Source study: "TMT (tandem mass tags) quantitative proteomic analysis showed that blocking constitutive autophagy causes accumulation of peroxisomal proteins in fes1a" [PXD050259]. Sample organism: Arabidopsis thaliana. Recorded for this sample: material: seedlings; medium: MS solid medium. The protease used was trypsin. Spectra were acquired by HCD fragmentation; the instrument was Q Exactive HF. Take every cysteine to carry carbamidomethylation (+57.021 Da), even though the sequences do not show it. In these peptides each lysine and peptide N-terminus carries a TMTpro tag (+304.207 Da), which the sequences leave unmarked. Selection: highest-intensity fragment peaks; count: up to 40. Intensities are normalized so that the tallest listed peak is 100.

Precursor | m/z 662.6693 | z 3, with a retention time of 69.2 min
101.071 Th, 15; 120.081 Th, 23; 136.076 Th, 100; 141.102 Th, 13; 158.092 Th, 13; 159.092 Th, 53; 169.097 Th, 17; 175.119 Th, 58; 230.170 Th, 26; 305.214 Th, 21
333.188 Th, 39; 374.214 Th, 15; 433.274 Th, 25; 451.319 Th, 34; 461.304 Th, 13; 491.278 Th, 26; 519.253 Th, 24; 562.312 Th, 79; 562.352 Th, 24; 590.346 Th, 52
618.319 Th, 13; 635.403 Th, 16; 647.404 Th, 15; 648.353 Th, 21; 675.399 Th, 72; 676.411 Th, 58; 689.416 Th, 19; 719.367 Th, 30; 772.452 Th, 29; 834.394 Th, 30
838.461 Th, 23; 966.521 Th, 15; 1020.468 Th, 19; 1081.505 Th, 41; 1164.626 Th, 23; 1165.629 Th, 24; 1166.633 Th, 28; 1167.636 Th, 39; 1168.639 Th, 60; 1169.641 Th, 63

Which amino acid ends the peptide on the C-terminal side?
R = arginine.

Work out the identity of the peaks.
ion	m/z
y1 +R	175.119
y3 +SA	333.188
y5 +AD	519.253
y6 +V	618.319
y7 +T	719.367
y8 +D	834.394
y9 +W	1020.468
b1 +Q	433.274
b2 +E	562.312
b3 +L	675.399
b4 +Y	838.461
b5 +Q	966.521
y1-NH3	158.092
a3	647.404
imm(Q)	101.071
imm(Y)	136.076
imm(W)	159.092
tag ion	305.214

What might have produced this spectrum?
QELYQWDTVADSAR (near certain, 99%)

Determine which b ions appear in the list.
b1, b2, b3, b4 and b5.